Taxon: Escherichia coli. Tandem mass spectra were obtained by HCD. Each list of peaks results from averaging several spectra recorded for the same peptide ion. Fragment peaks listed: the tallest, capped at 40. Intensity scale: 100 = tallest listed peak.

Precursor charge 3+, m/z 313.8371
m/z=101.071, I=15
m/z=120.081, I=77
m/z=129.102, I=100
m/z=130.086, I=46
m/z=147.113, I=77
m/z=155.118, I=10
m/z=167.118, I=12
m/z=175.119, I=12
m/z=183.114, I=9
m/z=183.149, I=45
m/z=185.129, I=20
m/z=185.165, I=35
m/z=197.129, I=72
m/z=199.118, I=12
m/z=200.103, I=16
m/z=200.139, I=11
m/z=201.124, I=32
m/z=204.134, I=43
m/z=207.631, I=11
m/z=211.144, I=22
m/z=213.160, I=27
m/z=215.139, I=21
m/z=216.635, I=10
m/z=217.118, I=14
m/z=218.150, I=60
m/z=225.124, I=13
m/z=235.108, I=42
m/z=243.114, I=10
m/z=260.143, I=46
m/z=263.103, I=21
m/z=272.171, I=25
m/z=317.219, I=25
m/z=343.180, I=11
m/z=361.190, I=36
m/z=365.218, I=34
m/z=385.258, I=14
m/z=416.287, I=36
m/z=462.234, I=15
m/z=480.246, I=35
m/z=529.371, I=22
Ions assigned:
m/z 120.081: immonium F
m/z 129.102: y1-H2O+
m/z 130.086: y1-NH3+
m/z 147.113: y1+
m/z 183.114: y3++
m/z 200.139: y2-H2O+
m/z 201.124: y2-NH3+
m/z 218.150: y2+
m/z 235.108: DF-CO internal
m/z 243.114: b2-NH3+
m/z 260.143: b2+
m/z 263.103: DF internal
m/z 343.180: b3-H2O+
m/z 361.190: b3+
m/z 365.218: y3+
m/z 462.234: y4-H2O+
m/z 480.246: y4+
Candidate: KMTVDFAK 99%
Share of listed intensity explained: 55%
Protein: Uncharacterized protein YdeI (ydeI, P31130)
Location: 49-56
Residues the ladder does not order: K1-M2